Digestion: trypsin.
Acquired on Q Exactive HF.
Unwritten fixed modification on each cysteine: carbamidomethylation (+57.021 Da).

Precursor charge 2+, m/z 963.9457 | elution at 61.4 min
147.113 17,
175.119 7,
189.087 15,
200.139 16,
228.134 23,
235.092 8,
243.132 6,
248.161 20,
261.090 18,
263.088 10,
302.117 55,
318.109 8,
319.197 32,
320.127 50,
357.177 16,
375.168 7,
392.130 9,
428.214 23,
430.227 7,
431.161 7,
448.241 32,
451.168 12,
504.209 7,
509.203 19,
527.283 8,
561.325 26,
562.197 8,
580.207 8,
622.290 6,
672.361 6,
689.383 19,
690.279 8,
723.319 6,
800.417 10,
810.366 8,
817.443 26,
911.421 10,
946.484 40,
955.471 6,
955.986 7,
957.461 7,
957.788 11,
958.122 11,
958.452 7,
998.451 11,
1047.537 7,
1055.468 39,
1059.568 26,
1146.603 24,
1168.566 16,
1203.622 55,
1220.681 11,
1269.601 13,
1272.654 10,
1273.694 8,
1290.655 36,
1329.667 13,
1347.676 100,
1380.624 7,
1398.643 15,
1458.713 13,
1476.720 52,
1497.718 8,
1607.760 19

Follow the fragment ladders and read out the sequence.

Precursor m/z = 963.9457, charge = 2+, neutral mass = 1925.877 Da.

Reading the y ions from the C-terminus, with water plus a proton (19.018) as the start:
y1 147.113: +128.095 = K
y2 248.161: +101.048 = T
y3 319.197: +71.036 = A
y4 448.241: +129.044 = E
y5 561.325: +113.084 = L/I
y6 689.383: +128.058 = Q
y7 817.443: +128.060 = Q
y8 946.484: +129.041 = E
y9 1059.568: +113.084 = L/I
y10 1146.603: +87.035 = S
y11 1203.622: +57.019 = G
y12 1290.655: +87.033 = S
y13 1347.676: +57.021 = G
y14 1476.720: +129.044 = E
y15 1607.760: +131.040 = M
Last y -> MH+ (whole peptide): 319.12 = a gap, not read here

b ladder as read from the N-terminus, with a proton (1.007) as the base:
b2 189.087: +188.080 = maybe G + M, or S + T; order not shown
b3 320.127: +131.040 = M
b4 451.168: +131.041 = M
b5 580.207: +129.039 = E

Putting the steps together: <gap 188.080>MMEGSGSLEQQLEATK. This is not a full sequence. L is written for L/I.

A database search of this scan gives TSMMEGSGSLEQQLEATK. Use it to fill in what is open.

- TS: calculated 188.080, observed 188.080
The peptide's calculated mass is 1925.871 Da.

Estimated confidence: 99%
Fragment matches: {"147.113": "y1", "189.087": "b2", "235.092": "int. MM-CO", "243.132": "int. LE", "248.161": "y2", "261.090": "int. ME", "263.088": "int. MM", "302.117": "b3-H2O", "318.109": "int. MEG", "319.197": "y3", "320.127": "b3", "392.130": "int. MME", "430.227": "y4-H2O", "448.241": "y4", "451.168": "b4", "561.325": "y5", "562.197": "b5-H2O", "580.207": "b5", "672.361": "y6-NH3", "689.383": "y6", "800.417": "y7-NH3", "817.443": "y7", "946.484": "y8", "1059.568": "y9", "1146.603": "y10", "1203.622": "y11", "1272.654": "y12-H2O", "1290.655": "y12", "1329.667": "y13-H2O", "1347.676": "y13", "1458.713": "y14-H2O", "1476.720": "y14", "1607.760": "y15"}
Probable second peptide in the scan: NLEAVETLGSTSTICSDK/2 at m/z 962.96, with b2 228.134, b3 357.177, b4 428.214, y4 509.203, b5 527.283, y5 622.290, y7 810.366, y9 998.451, y10 1055.468, y12 1269.601, y13 1398.643, y14 1497.718